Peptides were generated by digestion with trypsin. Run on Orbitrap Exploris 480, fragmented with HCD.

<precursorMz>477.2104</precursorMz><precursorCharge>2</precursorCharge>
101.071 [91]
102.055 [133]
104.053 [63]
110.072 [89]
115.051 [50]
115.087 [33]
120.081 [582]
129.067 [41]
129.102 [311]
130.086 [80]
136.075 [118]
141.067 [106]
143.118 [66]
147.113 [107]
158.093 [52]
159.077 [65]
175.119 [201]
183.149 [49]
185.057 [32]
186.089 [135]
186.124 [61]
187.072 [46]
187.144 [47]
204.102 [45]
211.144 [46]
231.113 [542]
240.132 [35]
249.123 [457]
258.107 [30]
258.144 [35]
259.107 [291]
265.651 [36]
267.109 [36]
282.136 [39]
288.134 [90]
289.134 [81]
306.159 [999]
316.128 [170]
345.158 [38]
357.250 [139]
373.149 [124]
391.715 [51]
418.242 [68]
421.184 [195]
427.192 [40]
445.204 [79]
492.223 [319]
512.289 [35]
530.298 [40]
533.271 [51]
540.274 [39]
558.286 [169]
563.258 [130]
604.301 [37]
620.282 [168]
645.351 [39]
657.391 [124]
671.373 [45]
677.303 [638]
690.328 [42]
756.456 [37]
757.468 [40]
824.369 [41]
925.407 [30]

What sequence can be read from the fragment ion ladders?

The 2+ precursor at m/z 477.2104 corresponds to a neutral mass of 952.406 Da.

Series: y; read from: C-terminus; start: water plus a proton (19.018):
y1 175.119: +156.101 = R
y2 306.159: +131.040 = M
y3 421.184: +115.025 = D
y4 492.223: +71.039 = A
y5 563.258: +71.035 = A
y6 620.282: +57.024 = G
y7 677.303: +57.021 = G
y8 824.369: +147.066 = F
Subtract the last y ion from the whole peptide (MH+): 129.04 = E

EFGGAADMR is the matched peptide, and its calculated mass is 952.407 Da.

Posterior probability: 0.99
Peaks accounted for: y1 +R (175.119), y2 +M (306.159), y3 +D (421.184), y4 +A (492.223), y5 +A (563.258), y5(2+) (282.136), y6 +G (620.282), y7 +G (677.303), y8 +F (824.369), y1-NH3 (158.093), y2-NH3 (289.134), b2-H2O (259.107), b3-H2O (316.128), b4-H2O (373.149), a1 (102.055), a2 (249.123), int. GA-CO (101.071), int. GG (115.051), int. GA (129.067), int. AD-CO (159.077), int. GGA (186.089), int. AD (187.072), int. AAD (258.107), immonium M (104.053), immonium F (120.081)